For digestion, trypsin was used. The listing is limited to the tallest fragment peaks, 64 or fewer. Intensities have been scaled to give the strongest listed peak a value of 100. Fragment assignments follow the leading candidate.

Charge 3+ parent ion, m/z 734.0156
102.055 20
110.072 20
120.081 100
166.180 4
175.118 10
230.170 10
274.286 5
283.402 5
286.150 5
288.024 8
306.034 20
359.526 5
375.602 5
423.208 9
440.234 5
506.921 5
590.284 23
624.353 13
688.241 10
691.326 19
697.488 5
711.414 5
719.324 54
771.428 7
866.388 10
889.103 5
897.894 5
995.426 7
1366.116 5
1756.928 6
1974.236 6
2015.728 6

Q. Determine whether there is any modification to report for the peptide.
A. Yes. On the peptide: a TMT 6/10/11-plex tag on the N-terminus.

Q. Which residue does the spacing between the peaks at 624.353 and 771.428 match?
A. Delta = 147.075; match: phenylalanine (F) (residue mass 147.068).

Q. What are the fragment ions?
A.
| m/z | ion |
|---|---|
| 175.12 | y1 |
| 440.23 | y3 |
| 624.35 | y5 |
| 771.43 | y6 |
| 590.28 | b3 |
| 719.32 | b4 |
| 866.39 | b5 |
| 995.43 | b6 |
| 286.15 | y2-17 |
| 423.21 | y3-17 |
| 691.33 | a4 |
| 102.06 | imm. E |
| 110.07 | imm. H |
| 120.08 | imm. F |
| 230.17 | cleaved tag |

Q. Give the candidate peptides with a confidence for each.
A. [TMT6plex]-DMNEFETEGFFALHQR - 99%

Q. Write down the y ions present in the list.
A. y1, y3, y5 and y6.